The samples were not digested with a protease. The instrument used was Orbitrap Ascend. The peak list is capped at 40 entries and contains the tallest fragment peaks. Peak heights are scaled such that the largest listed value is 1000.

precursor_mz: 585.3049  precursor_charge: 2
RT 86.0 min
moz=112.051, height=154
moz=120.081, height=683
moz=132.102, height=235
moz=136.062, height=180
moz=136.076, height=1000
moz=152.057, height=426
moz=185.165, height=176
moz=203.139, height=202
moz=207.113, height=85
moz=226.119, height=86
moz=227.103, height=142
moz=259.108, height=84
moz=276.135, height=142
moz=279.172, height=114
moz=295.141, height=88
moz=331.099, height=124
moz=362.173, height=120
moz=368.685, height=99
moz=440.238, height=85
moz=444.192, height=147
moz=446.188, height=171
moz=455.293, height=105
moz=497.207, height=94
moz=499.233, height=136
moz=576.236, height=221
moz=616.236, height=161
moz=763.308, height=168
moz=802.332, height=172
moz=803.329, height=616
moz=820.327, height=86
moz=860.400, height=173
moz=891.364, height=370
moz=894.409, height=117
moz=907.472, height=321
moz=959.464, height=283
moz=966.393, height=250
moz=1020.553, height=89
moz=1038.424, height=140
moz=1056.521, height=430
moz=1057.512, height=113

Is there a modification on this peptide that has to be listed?
The answer is no.

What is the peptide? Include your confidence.
- LPVYRDYIM, probability 99%

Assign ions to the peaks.
Imm-Y (136.076); y6 (860.400); b7 (907.472); y7 (959.464); b8 (1020.553); y8 (1056.521)